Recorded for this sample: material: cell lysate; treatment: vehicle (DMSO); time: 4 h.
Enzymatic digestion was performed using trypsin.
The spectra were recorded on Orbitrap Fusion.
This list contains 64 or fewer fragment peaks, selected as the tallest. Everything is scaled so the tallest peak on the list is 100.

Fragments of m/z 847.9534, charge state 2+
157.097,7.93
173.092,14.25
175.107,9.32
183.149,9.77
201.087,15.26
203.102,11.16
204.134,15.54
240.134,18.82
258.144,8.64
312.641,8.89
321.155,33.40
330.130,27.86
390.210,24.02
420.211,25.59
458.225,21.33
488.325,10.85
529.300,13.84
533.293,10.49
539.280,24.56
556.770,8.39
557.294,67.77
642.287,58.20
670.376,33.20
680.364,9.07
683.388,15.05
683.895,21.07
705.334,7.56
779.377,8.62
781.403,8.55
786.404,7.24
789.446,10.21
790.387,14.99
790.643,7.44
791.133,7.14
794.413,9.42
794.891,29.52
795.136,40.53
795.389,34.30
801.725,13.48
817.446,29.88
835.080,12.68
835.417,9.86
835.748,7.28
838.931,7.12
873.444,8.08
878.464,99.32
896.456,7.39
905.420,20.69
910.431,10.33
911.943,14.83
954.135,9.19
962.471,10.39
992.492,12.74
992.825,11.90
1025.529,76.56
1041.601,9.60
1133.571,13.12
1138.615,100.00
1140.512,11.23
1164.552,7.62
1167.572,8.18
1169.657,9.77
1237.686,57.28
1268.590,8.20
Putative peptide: unidentified
Neutral mass: 1693.892 Da